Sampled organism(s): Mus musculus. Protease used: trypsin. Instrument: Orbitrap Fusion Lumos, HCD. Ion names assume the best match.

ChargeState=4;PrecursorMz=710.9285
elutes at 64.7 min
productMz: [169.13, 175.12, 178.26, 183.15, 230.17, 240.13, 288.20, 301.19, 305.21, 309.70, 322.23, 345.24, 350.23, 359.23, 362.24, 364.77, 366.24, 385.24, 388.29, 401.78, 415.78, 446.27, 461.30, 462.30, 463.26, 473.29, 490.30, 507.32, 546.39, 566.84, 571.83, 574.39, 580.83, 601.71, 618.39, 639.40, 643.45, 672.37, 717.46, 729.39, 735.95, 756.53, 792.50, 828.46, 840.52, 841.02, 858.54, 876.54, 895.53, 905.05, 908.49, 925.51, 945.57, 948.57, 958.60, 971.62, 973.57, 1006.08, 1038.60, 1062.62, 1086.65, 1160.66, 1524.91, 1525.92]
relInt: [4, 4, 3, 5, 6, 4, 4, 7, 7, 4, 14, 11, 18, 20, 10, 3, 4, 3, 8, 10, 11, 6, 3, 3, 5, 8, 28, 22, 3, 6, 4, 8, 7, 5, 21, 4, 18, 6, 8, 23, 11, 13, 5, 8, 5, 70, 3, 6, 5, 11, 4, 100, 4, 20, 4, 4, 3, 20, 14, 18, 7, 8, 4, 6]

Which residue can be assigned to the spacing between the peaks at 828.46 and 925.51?
Observed 97.05, residue mass 97.05, matched to proline (P).

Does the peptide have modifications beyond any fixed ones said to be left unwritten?
Yes, a TMTpro tag on K3 and a TMTpro tag on K12.

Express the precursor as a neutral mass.
2839.685 Da [(m/z − 1.00728) × 4].

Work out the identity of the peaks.
175.12: y1, 301.19: b3-NH3²⁺, 305.21: whole tag, 309.70: b3²⁺, 350.23: b4-H2O²⁺, 359.23: b4²⁺, 415.78: b5²⁺, 446.27: y4, 463.26: y9²⁺, 473.29: b6²⁺, 546.39: int. IK(+304.21), 571.83: b9-H2O²⁺, 580.83: b9²⁺, 601.71: b12³⁺, 618.39: b3, 639.40: b13³⁺, 643.45: int. PIK(+304.21), 672.37: y6, 717.46: b4, 729.39: y7, 735.95: y11²⁺, 756.53: int. PIK(+304.21)I, 792.50: y12²⁺, 828.46: y8, 841.02: y13²⁺, 876.54: y14²⁺, 905.05: y15²⁺, 908.49: y9-NH3, 925.51: y9, 945.57: b6, 948.57: y16²⁺, 958.60: b13²⁺, 1006.08: y17²⁺, 1038.60: y10, 1062.62: y18²⁺, 1160.66: b9

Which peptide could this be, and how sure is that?
GQK(+304.21)VLDSGAPIK(+304.21)IPVGPETLGR, 0.99

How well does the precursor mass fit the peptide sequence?
Calc. m/z 710.9268, error +2.4 ppm.

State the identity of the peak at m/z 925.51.
At m/z 925.51: y9, corresponding to the last 9 residues (PVGPETLGR), charge 1+.